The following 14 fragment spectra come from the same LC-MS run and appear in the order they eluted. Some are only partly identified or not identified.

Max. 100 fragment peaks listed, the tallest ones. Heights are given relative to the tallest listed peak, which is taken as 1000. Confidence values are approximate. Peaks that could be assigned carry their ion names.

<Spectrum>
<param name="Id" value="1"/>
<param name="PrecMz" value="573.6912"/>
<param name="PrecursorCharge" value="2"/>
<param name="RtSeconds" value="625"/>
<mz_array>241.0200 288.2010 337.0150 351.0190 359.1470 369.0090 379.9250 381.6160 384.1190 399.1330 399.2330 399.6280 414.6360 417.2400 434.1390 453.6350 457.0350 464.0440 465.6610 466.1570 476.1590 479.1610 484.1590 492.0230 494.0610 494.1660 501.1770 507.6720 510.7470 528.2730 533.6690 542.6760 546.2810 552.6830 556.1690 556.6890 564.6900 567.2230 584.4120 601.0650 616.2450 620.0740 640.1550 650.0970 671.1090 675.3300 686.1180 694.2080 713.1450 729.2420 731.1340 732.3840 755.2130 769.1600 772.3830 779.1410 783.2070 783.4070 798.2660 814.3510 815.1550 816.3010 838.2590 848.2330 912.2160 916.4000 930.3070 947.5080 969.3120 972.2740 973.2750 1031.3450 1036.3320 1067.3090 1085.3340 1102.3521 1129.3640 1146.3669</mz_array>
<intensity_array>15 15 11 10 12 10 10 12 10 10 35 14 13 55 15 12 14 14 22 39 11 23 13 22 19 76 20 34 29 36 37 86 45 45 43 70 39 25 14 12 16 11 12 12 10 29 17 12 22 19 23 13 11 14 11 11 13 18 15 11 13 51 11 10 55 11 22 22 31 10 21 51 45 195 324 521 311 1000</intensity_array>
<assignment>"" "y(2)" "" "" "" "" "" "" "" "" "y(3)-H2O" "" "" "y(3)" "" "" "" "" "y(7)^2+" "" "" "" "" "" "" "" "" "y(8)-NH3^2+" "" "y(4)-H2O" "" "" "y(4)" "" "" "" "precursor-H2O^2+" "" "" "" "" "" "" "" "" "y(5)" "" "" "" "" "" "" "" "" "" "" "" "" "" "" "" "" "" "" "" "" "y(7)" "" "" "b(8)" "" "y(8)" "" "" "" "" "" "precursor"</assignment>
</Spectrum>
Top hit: DTDSEEEIR with an iron(III) ion in place of three protons (+52.911 Da); the site is not settled (confidence 40%); or another sequence or form (confidence 60%)
Measured neutral mass: 1145.368 Da

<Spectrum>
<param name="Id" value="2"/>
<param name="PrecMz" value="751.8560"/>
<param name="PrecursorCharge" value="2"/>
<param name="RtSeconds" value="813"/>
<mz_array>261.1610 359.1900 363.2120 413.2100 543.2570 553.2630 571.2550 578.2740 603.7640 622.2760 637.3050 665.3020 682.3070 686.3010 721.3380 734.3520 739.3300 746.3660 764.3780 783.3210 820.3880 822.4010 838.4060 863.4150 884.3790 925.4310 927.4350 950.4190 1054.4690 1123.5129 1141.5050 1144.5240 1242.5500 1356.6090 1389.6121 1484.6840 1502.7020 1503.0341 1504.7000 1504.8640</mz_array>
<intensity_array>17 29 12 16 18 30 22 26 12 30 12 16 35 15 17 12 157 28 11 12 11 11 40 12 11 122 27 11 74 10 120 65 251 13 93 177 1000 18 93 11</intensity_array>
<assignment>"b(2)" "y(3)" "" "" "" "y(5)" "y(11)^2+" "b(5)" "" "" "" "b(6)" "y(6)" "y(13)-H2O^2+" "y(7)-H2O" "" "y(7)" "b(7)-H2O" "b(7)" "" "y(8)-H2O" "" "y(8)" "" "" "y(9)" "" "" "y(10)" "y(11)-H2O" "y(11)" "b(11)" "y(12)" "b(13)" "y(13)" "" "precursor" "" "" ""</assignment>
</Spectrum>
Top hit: LFTSESVGEGHPDK (confidence 99%)
Calculated monoisotopic mass: 1501.7049 Da
Backbone bonds with an ion: 11 of 13
Protein: S-adenosylmethionine synthase (PDIGIT_LOCUS8269, A0A9W4UFV8)
Measured neutral mass: 1501.697 Da

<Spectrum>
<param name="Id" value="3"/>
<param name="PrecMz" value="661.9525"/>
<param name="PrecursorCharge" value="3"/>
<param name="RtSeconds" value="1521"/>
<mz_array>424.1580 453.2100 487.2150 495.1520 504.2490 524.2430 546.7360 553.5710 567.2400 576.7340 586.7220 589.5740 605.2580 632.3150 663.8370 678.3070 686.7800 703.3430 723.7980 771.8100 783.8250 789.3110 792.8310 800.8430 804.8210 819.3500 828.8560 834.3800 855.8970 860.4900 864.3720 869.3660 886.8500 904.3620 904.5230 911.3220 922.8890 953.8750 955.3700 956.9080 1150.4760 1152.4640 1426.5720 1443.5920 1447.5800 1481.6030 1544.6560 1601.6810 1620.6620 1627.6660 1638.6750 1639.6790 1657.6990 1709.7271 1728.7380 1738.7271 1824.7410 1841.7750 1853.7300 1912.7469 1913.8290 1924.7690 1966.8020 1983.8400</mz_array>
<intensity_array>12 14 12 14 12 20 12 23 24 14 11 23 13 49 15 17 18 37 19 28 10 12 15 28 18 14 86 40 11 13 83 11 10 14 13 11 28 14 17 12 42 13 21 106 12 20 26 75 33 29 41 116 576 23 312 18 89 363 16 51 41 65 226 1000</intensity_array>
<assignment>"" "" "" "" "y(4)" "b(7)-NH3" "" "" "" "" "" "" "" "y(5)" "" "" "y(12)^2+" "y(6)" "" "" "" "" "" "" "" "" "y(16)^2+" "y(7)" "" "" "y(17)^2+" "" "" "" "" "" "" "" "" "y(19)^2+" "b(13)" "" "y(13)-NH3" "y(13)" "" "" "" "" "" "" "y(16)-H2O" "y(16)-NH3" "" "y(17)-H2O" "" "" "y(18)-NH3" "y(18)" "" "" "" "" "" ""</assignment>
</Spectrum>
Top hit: AANAGGVAVSGLEMAQNSQR + an iron(III) ion in place of three protons (+52.911 Da) (site open) (confidence 90%)
Protein: Glutamate dehydrogenase (PDIGIT_LOCUS11818, A0A9W4UM32)
Measured neutral mass: 1982.836 Da

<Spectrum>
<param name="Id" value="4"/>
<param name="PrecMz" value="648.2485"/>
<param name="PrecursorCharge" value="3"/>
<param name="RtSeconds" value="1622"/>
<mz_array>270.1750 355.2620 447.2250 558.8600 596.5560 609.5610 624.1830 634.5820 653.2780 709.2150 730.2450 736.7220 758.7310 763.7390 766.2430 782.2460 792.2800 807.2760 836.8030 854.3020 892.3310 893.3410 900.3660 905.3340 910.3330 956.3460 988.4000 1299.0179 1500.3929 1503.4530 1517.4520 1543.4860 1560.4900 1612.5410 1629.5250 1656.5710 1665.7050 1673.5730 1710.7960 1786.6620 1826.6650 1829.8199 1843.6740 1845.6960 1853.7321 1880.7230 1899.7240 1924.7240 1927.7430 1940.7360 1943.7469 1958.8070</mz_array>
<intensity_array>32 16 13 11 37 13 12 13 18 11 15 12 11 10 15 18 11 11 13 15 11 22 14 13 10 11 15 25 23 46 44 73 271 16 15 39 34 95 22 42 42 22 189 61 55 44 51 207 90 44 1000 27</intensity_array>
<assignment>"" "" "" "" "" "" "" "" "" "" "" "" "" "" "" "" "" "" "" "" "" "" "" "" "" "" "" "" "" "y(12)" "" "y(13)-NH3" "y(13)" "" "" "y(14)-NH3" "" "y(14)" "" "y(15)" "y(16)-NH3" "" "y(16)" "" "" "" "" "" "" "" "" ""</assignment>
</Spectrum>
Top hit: VGLIGSC[+57.0215]TNSSYEDMTR, carrying an iron(III) ion in place of three protons (+52.911 Da) at an undetermined site (confidence 40%); or another sequence or form (confidence 60%)
Measured neutral mass: 1941.724 Da

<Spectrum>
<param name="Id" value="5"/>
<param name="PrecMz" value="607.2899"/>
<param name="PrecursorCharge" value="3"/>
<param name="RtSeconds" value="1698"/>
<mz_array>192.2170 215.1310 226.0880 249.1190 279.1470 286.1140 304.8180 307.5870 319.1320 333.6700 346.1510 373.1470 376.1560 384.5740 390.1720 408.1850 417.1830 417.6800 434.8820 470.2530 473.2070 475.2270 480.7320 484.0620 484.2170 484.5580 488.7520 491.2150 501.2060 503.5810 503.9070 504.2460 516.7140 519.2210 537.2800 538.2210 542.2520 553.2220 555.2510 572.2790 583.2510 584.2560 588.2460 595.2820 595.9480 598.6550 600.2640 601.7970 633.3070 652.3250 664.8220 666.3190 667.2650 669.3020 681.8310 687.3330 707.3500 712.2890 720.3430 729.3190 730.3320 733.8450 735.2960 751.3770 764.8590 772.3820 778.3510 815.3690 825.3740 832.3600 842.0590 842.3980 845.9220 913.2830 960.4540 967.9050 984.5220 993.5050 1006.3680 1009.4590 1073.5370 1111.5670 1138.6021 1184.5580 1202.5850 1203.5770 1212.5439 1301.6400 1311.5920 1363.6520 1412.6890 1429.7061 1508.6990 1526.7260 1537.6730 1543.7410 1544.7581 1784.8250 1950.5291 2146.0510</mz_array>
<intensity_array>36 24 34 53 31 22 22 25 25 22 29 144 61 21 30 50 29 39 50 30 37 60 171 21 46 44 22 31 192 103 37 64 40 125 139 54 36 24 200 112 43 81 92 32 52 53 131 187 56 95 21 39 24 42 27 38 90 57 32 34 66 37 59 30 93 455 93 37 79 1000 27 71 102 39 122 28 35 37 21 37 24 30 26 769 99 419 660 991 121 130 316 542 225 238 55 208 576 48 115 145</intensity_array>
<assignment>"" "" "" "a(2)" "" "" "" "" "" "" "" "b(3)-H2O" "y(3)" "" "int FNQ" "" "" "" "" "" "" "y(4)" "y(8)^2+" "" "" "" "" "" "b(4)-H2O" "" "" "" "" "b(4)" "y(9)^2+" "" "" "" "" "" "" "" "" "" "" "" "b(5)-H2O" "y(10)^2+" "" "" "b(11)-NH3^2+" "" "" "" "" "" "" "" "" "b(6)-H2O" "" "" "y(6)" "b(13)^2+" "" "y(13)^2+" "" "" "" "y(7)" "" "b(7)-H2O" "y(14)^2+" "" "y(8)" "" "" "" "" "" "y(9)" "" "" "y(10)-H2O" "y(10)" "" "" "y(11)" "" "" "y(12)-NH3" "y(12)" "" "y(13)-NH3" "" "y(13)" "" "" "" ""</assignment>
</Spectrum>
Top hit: EFNQVEIKPEMVGHY (confidence 99%)
Calculated monoisotopic mass: 1818.8611 Da
Backbone bonds with an ion: 12 of 14
Protein: 40S ribosomal protein S15 (PDIGIT_LOCUS2330, A0A9W4U4V6)
Measured neutral mass: 1818.848 Da

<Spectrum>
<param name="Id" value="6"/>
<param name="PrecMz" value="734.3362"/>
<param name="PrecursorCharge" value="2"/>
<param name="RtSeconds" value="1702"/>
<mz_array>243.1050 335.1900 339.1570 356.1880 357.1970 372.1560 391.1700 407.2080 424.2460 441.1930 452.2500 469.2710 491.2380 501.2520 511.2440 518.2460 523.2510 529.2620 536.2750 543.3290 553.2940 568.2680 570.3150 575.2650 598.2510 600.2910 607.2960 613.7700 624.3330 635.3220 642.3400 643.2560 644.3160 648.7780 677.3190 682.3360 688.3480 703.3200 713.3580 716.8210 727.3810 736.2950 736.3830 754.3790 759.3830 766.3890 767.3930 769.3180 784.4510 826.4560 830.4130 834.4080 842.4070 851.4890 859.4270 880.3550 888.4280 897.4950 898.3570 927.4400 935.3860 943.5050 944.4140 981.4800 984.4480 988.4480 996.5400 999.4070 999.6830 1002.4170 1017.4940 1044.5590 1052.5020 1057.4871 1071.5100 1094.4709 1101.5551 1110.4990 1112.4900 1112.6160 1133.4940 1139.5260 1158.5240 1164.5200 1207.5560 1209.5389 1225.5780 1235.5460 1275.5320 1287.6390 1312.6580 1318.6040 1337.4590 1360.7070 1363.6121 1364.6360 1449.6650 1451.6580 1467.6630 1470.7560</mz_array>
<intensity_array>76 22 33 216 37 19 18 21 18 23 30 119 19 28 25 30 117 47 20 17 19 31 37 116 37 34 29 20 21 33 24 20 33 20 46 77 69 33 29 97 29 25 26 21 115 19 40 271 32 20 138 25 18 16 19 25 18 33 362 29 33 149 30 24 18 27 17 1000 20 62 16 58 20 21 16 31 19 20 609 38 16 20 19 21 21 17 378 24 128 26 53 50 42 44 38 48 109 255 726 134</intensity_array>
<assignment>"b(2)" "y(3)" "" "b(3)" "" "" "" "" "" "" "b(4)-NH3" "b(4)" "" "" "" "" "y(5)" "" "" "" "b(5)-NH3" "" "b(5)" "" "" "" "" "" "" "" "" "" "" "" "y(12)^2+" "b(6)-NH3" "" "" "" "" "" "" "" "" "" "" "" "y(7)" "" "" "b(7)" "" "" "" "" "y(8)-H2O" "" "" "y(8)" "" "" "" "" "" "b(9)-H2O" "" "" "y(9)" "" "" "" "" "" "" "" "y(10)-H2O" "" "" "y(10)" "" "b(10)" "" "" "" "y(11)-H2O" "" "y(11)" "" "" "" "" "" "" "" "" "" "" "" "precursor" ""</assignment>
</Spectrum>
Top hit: NQLLTEMDGMTSK (confidence 99%)
Calculated monoisotopic mass: 1466.6745 Da
Backbone bonds with an ion: 9 of 12
Protein: Cell division control protein 48 (PDIGIT_LOCUS14113, A0A9W4XYZ5)
Measured neutral mass: 1466.658 Da

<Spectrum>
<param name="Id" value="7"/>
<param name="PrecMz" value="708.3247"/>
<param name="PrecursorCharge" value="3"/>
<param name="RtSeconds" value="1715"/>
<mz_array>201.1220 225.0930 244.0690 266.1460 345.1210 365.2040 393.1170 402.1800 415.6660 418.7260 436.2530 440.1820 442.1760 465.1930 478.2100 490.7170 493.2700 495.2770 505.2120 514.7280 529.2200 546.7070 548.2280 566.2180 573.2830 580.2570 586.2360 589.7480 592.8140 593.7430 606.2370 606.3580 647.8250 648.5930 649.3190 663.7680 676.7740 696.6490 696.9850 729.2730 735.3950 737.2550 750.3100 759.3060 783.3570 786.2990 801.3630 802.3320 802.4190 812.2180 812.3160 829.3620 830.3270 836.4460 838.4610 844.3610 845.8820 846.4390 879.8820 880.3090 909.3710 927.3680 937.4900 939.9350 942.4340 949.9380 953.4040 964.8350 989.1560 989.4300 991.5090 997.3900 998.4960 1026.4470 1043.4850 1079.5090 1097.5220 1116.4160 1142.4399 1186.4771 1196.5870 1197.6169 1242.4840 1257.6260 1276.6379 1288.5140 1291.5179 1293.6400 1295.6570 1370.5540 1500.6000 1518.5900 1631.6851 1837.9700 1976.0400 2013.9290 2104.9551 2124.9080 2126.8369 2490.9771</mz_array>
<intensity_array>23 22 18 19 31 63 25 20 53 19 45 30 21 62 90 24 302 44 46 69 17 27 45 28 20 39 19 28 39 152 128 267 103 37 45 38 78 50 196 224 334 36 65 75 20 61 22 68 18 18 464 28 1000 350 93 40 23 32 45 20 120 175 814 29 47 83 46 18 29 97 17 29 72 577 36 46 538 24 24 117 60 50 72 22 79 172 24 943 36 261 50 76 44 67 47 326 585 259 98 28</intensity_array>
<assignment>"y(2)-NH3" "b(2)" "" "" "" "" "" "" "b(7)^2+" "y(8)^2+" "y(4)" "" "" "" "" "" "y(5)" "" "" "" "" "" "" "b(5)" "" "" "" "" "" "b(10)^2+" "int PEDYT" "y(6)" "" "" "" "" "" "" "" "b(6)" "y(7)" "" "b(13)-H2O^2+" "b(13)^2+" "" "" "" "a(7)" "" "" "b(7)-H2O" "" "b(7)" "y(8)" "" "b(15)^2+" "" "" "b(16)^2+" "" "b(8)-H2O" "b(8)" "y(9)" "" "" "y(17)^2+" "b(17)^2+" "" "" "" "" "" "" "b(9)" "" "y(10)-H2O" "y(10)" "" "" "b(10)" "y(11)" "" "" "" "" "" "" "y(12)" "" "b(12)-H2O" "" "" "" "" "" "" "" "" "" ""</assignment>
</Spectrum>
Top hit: SHPEDYTPVC[+57.0215]TTELGAFAK (confidence 99%)
Calculated monoisotopic mass: 2121.9677 Da
Backbone bonds with an ion: 14 of 18
Protein: Thioredoxin domain-containing protein (PDIGIT_LOCUS8999, A0A9W4UGS5)
Measured neutral mass: 2121.952 Da

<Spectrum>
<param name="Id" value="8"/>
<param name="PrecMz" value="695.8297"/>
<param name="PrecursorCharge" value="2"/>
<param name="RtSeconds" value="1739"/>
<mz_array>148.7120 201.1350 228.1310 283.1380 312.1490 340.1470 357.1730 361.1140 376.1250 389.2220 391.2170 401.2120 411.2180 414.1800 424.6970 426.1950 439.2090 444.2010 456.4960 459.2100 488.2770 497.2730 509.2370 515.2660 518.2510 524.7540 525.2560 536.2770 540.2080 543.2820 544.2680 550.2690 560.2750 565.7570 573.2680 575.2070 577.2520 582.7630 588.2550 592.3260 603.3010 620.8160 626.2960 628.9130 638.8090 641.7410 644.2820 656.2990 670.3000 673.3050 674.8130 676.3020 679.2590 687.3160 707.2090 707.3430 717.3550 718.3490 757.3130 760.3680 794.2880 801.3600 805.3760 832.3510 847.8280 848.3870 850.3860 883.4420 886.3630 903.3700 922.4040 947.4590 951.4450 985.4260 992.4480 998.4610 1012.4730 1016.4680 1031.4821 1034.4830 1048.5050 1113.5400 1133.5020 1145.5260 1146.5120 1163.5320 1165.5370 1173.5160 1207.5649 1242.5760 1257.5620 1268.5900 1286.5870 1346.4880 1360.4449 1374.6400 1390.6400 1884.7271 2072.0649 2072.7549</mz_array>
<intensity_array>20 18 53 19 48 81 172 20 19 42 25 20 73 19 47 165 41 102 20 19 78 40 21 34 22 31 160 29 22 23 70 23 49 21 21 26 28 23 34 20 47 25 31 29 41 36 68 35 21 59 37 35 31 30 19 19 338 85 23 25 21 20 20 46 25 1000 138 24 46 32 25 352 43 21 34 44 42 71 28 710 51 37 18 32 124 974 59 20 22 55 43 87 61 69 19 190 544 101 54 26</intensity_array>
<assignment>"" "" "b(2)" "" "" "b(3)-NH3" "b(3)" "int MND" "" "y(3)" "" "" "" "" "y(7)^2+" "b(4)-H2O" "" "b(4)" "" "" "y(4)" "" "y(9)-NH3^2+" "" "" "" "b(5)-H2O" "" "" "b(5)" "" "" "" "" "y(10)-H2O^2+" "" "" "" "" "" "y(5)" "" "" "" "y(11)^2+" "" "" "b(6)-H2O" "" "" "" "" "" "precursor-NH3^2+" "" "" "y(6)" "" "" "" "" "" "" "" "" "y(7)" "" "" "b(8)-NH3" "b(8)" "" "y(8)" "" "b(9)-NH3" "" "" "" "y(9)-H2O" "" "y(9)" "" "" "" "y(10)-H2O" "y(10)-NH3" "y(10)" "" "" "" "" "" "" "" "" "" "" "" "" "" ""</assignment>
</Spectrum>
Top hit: NIESVMNDVDVR (confidence 99%)
Calculated monoisotopic mass: 1389.6558 Da
Backbone bonds with an ion: 9 of 11
Protein: Heat shock protein Hsp88 (PDIGIT_LOCUS334, A0A9W4U1M1)
Measured neutral mass: 1389.645 Da

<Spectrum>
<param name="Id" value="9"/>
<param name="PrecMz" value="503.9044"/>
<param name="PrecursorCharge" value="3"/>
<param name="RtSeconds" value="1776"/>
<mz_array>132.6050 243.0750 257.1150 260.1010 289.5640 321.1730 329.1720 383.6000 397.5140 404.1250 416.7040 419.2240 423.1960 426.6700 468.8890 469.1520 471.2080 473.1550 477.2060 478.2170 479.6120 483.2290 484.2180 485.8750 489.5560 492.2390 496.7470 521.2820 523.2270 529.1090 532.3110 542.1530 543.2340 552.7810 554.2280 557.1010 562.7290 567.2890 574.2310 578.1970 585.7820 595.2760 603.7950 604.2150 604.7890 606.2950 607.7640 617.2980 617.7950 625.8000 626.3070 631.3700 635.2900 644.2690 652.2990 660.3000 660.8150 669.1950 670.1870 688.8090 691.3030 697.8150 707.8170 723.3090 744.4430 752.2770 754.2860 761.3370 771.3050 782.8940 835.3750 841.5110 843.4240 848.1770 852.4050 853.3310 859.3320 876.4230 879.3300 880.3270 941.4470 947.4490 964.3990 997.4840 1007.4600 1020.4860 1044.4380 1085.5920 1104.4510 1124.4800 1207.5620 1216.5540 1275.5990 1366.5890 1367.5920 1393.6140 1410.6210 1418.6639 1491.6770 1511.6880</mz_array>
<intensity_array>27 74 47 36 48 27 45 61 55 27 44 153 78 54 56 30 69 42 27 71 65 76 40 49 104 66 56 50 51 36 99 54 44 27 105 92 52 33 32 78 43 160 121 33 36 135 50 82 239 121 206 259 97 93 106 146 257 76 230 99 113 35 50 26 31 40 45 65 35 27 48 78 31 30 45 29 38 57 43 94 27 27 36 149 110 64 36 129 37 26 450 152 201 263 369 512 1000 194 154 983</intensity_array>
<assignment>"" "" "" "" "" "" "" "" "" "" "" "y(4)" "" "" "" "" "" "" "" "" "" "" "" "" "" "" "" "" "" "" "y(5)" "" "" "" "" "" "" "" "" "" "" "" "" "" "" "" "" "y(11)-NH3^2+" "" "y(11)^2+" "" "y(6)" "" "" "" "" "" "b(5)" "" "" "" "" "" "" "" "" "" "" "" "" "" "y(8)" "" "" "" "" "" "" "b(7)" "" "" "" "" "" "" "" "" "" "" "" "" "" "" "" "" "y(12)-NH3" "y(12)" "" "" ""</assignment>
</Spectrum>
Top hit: VC[+57.0215]ENIPIVLTGNK, carrying an iron(III) ion in place of three protons (+52.911 Da) at an undetermined site (confidence 80%); or another sequence or form (confidence 20%)
Measured neutral mass: 1508.691 Da

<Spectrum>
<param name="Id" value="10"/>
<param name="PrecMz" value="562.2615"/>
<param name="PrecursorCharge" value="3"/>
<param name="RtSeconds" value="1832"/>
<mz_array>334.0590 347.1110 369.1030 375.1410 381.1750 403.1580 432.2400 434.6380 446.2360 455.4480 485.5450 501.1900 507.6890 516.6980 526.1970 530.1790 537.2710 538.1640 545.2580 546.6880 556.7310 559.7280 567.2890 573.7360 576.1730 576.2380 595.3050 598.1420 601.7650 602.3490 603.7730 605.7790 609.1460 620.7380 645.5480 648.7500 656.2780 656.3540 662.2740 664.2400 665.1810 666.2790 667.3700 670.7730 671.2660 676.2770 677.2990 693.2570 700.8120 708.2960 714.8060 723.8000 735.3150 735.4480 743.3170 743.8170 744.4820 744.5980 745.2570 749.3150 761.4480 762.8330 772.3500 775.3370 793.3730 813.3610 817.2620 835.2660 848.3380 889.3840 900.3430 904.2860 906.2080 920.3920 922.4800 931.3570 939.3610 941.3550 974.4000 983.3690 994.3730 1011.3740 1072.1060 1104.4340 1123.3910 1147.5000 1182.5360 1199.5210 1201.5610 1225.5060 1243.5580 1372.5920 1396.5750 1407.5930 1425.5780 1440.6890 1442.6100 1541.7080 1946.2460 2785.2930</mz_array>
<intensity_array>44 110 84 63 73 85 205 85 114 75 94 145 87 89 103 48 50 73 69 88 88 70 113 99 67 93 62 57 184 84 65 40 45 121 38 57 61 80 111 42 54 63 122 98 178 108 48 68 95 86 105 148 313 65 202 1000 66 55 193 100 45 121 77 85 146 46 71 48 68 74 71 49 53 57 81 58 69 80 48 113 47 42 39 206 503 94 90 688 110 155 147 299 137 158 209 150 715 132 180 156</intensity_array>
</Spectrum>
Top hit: no reliable match
Measured neutral mass: 1683.763 Da

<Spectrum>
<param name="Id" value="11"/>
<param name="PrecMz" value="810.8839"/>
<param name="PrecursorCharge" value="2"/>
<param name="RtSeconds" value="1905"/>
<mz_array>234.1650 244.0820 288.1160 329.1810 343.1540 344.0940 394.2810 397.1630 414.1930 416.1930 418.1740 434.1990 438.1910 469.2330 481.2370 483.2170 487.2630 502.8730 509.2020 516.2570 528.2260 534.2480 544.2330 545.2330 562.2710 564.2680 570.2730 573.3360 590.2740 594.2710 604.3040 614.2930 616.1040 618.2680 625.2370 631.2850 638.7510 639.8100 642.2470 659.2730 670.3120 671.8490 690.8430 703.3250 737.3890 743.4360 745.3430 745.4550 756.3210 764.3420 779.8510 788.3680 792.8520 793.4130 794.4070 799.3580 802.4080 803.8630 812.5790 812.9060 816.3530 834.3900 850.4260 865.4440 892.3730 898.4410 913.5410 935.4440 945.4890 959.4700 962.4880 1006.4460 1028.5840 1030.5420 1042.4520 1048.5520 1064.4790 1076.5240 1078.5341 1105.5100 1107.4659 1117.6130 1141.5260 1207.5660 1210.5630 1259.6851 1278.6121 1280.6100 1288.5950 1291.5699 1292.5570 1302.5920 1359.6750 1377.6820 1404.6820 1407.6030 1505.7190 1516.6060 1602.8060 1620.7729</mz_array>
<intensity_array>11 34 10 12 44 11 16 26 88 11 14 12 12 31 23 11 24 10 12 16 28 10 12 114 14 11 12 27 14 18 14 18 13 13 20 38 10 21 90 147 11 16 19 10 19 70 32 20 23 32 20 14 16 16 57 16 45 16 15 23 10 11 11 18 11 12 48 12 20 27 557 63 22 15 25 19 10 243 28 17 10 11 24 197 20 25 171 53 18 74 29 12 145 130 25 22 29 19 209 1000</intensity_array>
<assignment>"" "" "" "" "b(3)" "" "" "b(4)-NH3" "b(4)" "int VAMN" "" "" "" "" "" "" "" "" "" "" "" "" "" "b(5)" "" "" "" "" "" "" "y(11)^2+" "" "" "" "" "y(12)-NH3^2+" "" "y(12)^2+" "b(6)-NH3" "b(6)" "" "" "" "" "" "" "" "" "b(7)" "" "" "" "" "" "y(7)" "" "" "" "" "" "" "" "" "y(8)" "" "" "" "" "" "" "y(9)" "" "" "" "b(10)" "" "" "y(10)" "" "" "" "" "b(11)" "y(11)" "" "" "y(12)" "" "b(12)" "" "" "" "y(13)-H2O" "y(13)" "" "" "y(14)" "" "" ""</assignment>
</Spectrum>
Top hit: N[+0.9840]QVAMNPANTVFDAK (confidence 85%); or NQ[+0.9840]VAMNPANTVFDAK (confidence 15%)
Positional isomers that this scan does not fully resolve.
Calculated monoisotopic mass: 1619.7614 Da
Backbone bonds with an ion: 11 of 14
Protein: Heat shock protein 70 (PDIGIT_LOCUS3499, A0A9W4XRU6)
Measured neutral mass: 1619.753 Da

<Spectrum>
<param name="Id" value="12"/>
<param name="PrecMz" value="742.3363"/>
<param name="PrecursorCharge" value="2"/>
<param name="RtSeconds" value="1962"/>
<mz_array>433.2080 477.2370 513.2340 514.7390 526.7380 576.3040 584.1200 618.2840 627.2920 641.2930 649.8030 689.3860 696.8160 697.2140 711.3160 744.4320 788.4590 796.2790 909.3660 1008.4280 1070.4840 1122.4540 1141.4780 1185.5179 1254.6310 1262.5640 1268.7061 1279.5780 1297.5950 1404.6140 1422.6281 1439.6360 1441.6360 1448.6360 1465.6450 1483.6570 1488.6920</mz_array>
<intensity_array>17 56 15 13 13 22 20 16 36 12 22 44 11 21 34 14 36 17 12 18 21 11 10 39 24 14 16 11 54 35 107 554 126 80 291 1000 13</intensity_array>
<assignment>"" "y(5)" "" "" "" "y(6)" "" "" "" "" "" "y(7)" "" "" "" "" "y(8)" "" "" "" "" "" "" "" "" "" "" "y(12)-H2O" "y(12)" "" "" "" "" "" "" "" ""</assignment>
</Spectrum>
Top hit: ADIDDIVLVGGSTR + an iron(III) ion in place of three protons (+52.911 Da) (site open) (confidence 40%); or another sequence or form (confidence 60%)
Measured neutral mass: 1482.658 Da

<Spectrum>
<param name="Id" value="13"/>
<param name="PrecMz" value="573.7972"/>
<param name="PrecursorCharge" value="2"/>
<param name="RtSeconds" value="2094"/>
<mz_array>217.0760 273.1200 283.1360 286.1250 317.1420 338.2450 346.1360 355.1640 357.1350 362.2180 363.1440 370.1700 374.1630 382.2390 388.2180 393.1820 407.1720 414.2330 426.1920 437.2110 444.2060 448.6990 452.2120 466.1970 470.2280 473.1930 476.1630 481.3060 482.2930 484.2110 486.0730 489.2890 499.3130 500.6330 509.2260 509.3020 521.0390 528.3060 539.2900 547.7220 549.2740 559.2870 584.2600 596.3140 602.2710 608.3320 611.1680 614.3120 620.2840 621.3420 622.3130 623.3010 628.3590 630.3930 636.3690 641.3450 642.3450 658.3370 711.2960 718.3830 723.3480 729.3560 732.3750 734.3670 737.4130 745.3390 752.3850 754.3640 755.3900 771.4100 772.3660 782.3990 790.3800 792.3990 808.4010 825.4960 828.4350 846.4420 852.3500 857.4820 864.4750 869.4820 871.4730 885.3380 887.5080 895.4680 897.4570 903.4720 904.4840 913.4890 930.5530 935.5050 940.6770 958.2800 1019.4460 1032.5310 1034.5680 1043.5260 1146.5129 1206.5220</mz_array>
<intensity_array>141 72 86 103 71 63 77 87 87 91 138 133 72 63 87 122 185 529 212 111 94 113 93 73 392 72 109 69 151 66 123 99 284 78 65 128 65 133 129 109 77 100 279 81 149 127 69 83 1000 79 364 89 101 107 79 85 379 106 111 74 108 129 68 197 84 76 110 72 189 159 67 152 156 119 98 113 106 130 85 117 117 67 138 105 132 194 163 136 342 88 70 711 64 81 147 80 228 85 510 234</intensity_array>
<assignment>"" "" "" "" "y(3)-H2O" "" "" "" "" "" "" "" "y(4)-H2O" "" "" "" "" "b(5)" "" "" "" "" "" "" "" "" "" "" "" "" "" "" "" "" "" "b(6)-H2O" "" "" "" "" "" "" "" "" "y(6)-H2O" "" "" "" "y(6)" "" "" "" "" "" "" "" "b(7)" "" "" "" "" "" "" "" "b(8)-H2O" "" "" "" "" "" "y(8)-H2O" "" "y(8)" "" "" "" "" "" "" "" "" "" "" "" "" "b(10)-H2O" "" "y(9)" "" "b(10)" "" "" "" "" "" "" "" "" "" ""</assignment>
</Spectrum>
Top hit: GSVIGIDLGTTN (confidence 99%)
Calculated monoisotopic mass: 1145.5928 Da
Backbone bonds with an ion: 6 of 11
Protein: Iron-sulfur cluster biogenesis chaperone, mitochondrial (PDIGIT_LOCUS10318, A0A9W4UK86)
Measured neutral mass: 1145.580 Da

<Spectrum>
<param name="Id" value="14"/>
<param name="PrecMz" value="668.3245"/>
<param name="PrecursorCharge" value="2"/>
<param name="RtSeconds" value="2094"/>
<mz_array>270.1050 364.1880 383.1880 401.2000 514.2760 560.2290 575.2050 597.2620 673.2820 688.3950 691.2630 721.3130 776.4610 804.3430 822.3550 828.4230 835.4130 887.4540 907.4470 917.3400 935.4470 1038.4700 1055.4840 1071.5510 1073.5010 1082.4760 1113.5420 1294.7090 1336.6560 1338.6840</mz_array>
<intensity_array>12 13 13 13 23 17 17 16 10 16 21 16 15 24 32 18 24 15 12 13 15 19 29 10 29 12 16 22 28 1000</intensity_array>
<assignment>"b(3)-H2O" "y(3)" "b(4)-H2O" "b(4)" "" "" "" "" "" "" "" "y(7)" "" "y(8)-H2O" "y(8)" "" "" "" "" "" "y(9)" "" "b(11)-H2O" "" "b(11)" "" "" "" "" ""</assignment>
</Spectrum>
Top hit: GETLITNDGATML (confidence 90%)
Calculated monoisotopic mass: 1334.6388 Da
Backbone bonds with an ion: 5 of 12
Protein: T-complex protein 1 subunit delta (PDIGIT_LOCUS4559, A0A9W4U8Y1)
Measured neutral mass: 1334.634 Da

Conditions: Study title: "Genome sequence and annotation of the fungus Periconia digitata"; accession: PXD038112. The biological material was derived from Periconia digitata. Conditions of this sample: strain: Y3 (CNCM I-4278); material: mycelium. Protein cleavage by trypsin. Data were collected on timsTOF Pro.